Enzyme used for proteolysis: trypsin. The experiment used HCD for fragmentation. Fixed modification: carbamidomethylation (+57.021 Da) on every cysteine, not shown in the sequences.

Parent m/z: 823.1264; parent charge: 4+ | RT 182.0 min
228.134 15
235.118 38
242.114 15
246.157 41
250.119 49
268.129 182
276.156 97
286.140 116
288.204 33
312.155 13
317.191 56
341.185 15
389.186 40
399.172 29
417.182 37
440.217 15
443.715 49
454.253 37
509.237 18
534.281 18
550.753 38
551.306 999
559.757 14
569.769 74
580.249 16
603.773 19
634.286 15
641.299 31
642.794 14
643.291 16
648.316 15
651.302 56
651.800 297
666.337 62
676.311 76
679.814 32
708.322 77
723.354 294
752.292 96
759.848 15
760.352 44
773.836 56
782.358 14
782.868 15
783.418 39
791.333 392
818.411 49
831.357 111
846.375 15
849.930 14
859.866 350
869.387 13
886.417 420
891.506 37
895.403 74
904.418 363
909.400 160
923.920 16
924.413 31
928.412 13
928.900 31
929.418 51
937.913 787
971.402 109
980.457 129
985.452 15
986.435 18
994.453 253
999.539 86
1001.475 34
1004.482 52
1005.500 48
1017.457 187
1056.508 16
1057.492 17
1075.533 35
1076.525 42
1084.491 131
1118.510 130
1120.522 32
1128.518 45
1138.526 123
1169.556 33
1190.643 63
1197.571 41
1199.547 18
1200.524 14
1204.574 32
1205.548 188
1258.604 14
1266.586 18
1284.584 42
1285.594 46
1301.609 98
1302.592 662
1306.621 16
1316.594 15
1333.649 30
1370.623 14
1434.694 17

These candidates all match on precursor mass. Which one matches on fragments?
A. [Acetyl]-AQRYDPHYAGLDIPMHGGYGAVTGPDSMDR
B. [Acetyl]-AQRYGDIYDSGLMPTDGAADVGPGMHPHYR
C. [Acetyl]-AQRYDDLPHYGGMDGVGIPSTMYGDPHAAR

(C)

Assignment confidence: 99%
Ions assigned: 551.306 = y5, 937.913 = b17++, 1302.592 = y12, 886.417 = y8, 791.333 = b6, 904.418 = b7, 859.866 = b15++, 651.800 = y12++, 723.354 = y7, 994.453 = b18++, 1205.548 = y11, 1017.457 = y9, 268.129 = PST-H2O internal, 909.400 = b16++, 1118.510 = y10, 1138.526 = b9, 286.140 = PST internal, 831.357 = b14++, 1301.609 = b10, 276.156 = y5++, 708.322 = b12++, 676.311 = b5, 569.769 = b9++, 666.337 = y6, 317.191 = y3, 651.302 = b10++, 773.836 = b13++, 929.418 = y18-NH3++, 443.715 = y8++, 1128.518 = b21-NH3++, 246.157 = y2, 550.753 = y10-H2O++, 235.118 = PH internal, 417.182 = PSTM internal, 454.253 = y4, 1001.475 = b8, 1120.522 = b9-H2O, 679.814 = b11++, 928.900 = b17-H2O++, 534.281 = y5-NH3, 986.435 = y20-NH3++, 509.237 = y9++, 643.291 = y12-NH3++, 580.249 = PSTMY internal, 985.452 = b18-H2O++, 648.316 = y6-H2O, 242.114 = b2, 559.757 = y10++, 642.794 = b10-NH3++, 869.387 = y8-NH3